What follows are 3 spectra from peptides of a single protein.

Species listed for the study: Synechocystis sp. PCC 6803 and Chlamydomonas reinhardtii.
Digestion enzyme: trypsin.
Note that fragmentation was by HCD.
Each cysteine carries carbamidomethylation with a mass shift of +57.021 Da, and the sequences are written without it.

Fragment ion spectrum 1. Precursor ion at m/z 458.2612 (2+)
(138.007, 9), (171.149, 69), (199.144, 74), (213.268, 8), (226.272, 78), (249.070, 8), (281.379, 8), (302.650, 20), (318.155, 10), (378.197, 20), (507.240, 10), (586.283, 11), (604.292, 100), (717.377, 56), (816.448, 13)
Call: VVLPEGSSK (confident, 99%)
Ion assignments:
m/z 378.197: y4
m/z 507.240: y5 +E
m/z 604.292: y6 +P
m/z 302.650: y6^2
m/z 717.377: y7 +L
m/z 816.448: y8 +V
m/z 199.144: b2 +VV
m/z 586.283: y6-H2O
m/z 171.149: a2

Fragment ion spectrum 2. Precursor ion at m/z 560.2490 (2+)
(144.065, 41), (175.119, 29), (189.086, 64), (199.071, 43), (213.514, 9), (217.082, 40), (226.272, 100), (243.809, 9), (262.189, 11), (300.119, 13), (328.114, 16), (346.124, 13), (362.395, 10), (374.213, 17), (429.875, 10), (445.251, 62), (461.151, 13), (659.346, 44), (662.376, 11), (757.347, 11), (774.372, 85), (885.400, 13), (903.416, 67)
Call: DTEDVDAAQR (confident, 99%)
Ion assignments:
m/z 175.119: y1 +R
m/z 374.213: y3 +AQ
m/z 445.251: y4 +A
m/z 659.346: y6 +VD
m/z 774.372: y7 +D
m/z 903.416: y8 +E
m/z 217.082: b2 +DT
m/z 346.124: b3 +E
m/z 461.151: b4 +D
m/z 757.347: y7-NH3
m/z 885.400: y8-H2O
m/z 199.071: b2-H2O
m/z 328.114: b3-H2O
m/z 189.086: a2

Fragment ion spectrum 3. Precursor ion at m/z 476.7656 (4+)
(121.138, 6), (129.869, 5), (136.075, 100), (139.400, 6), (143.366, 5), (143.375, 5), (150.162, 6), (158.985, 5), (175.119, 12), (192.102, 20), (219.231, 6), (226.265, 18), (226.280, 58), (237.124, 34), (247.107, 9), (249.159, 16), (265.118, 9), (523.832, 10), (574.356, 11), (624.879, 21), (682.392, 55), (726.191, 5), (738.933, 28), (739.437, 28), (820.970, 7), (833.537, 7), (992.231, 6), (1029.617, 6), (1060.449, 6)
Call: YTYLDTTGRPVLVLHR (confident, 99%)
Ion assignments:
m/z 175.119: y1 +R
m/z 833.537: y7
m/z 523.832: y9^2 +GR
m/z 574.356: y10^2 +T
m/z 624.879: y11^2 +T
m/z 682.392: y12^2 +D
m/z 738.933: y13^2 +L
m/z 265.118: b2 +YT
m/z 247.107: b2-H2O
m/z 237.124: a2
m/z 136.075: imm. Y
m/z 739.437: y13^2 M+1

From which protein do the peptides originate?
Dolichyl-diphosphooligosaccharide--protein glycosyltransferase subunit 1 (CHLRE_12g523300v5, A0A2K3D477, Chlamydomonas reinhardtii).

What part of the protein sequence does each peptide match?
VVLPEGSSK (359-367), YTYLDTTGRPVLVLHR (384-399), DTEDVDAAQR (495-504).

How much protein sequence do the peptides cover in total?
6% of the sequence (35 out of 601 residues).